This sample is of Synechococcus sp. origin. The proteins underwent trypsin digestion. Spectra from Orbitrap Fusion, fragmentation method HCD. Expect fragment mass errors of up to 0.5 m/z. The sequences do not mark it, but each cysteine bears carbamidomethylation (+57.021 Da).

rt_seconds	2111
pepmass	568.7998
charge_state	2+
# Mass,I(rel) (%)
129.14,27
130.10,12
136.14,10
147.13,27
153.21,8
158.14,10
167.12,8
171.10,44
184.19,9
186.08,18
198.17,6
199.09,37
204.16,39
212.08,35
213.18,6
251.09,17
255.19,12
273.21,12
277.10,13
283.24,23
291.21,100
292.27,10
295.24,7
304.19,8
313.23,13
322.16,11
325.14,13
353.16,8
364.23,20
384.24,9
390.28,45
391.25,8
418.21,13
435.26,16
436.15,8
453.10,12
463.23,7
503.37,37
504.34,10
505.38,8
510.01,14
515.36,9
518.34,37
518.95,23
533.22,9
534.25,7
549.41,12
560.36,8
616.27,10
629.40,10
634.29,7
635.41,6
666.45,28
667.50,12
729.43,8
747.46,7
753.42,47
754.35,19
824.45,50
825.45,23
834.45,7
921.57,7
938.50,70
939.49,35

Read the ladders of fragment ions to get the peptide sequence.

Neutral precursor mass: 1135.585 Da, from m/z 568.7998 at charge 2+.

y series from the C-terminal end, starting value H2O + H+ (19.018):
y1 147.13: +128.11 = K/Q
y2 204.16: +57.03 = G
y3 291.21: +87.05 = S
y4 390.28: +99.07 = V
y5 503.37: +113.09 = L/I
y6 666.45: +163.08 = Y
y7 753.42: +86.97 = S
y8 824.45: +71.03 = A
y9 938.50: +114.05 = N
Intact peptide (MH+) less the final y ion: 198.09 = possibly P + T, or V + V (order not shown)

We read the b series from the N-terminus, starting from a proton (1.007):
b2 199.09: +198.08 = possibly P + T, or V + V (order not shown)
b3 313.23: +114.14 = N
b4 384.24: +71.01 = A
b6 634.29: +250.05 = possibly H + L/I, or S + Y (order not shown)
b7 747.46: +113.17 = L/I

The steps fix <198.08>NASYLVSG(K/Q), where a mass stands for residues that they leave open. I and L are not distinguished.

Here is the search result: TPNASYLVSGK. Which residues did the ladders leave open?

- TP: calculated 198.100, observed 198.08
Whole peptide: calculated 1135.587 Da, measured 1135.585.

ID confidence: 99%
Marked peaks: y1-18 129.14; Imm-Y 136.14; y1 147.13; a2 171.10; y2-18 186.08; b2 199.09; y2 204.16; y3-18 273.21; y3 291.21; b3-18 295.24; b3 313.23; b4 384.24; y4 390.28; y4 iso1 391.25; y5 503.37; y5 iso1 504.34; y10(2+) 518.34; b6-18 616.27; b6 634.29; y6 666.45; y6 iso1 667.50; b7-18 729.43; b7 747.46; y7 753.42; y7 iso1 754.35; y8 824.45; y8 iso1 825.45; y9-17 921.57; y9 938.50; y9 iso1 939.49